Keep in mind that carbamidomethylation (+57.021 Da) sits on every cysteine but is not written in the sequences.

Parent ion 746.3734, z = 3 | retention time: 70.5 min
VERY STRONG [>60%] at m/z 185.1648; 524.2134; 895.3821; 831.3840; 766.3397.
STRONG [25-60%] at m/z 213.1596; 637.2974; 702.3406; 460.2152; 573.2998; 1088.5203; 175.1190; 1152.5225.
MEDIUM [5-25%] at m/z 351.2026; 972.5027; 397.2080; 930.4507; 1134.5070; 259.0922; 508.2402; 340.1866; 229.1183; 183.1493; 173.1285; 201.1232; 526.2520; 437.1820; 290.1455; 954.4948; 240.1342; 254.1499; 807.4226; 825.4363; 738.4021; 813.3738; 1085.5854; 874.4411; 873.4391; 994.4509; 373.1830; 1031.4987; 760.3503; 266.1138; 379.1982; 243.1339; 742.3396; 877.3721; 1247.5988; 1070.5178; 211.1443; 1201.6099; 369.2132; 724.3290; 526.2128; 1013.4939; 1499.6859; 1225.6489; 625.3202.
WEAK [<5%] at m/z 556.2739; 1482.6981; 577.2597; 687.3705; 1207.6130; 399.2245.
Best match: VIEGPLESFIGTVEEISM(ox)DR [near certain]
PTMs: oxidation on M18
Elemental formula: C97H157N23O35S
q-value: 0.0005
Protein match: Transcription termination/antitermination protein NusG (nusG2, L7VTS8)
Species: Thermoclostridium stercorarium
Stretches of unproven order: V1-I2, E3-G4, P5-E7, G11-T12
Peak labels:
* 173.1285 = internal TV-CO
* 175.1190 = y1
* 183.1493 = internal PL-CO
* 185.1648 = a2
* 201.1232 = internal TV
* 211.1443 = internal PL
* 213.1596 = b2
* 229.1183 = internal VE
* 243.1339 = internal IE
* 259.0922 = internal EE
* 290.1455 = y2
* 340.1866 = internal PLE
* 373.1830 = y3-CH4SO
* 397.2080 = internal IEGP
* 399.2245 = b4
* 437.1820 = y3
* 460.2152 = y4-CH4SO
* 524.2134 = y4
* 573.2998 = y5-CH4SO
* 637.2974 = y5
* 687.3705 = internal PLESFI
* 702.3406 = y6-CH4SO
* 738.4021 = b7
* 766.3397 = y6
* 807.4226 = b8-H2O
* 825.4363 = b8
* 831.3840 = y7-CH4SO
* 877.3721 = y7-H2O
* 895.3821 = y7
* 930.4507 = y8-CH4SO
* 954.4948 = b9-H2O
* 972.5027 = b9
* 994.4509 = y8
* 1031.4987 = y9-CH4SO
* 1085.5854 = b10
* 1088.5203 = y10-CH4SO
* 1134.5070 = y10-H2O
* 1152.5225 = y10
* 1201.6099 = y11-CH4SO
* 1225.6489 = b12-H2O
* 1247.5988 = y11-H2O

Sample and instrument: Sample conditions: organism: SEM1b microbial consortium (Ruminiclostridium thermocellum, Coprothermobacter proteolyticus, Methanothermobacter thermautotrophicus and others); material: cells from culture; medium: spruce cellulose medium; time: 13 h. Digestion was done with trypsin. The mass spectrometer used was Q Exactive, with HCD as the fragmentation method.